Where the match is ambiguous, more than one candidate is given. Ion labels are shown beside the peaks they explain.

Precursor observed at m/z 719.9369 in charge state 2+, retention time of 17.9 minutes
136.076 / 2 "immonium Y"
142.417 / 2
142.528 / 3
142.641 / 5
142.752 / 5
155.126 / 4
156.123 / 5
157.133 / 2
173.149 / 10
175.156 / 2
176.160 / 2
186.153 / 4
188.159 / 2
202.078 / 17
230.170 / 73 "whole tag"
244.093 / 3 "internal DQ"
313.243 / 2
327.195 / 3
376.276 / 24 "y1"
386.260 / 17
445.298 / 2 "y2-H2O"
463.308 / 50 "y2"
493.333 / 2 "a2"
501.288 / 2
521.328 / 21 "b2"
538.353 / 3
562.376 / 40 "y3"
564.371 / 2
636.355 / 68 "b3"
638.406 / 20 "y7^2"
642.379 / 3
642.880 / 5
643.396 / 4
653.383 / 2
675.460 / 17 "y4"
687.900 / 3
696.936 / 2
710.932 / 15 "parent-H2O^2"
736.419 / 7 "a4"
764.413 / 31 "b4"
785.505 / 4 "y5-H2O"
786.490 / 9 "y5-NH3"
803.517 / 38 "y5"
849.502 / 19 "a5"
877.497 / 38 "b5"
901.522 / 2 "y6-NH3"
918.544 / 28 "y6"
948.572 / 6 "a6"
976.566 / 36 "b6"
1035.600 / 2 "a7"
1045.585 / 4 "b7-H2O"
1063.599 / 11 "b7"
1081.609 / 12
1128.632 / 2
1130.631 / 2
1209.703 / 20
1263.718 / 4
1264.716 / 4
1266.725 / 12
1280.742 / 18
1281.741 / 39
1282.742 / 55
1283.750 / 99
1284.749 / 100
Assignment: YK[TMT6plex]DQIVSK[TMT6plex]
Certainty: almost certain
Modified residues: a TMT 6/10/11-plex tag on K2 and a TMT 6/10/11-plex tag on K8
Formula: C60[13C]8H113N13[15N]2O18
Precursor mass error: -0.3 ppm
Matched intensity: 54%
Bond coverage: 7 of 7
Neutral mass: 1437.859 Da
Order taken from the database: none

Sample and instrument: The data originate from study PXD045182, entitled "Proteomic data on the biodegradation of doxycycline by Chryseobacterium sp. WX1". The biological source of the sample is Chryseobacterium sp. P567. The sample: strain: WX1; material: cells; time: 24 h; medium: doxycycline degradation medium. For digestion, trypsin was used. Setup: Orbitrap Exploris 480, HCD.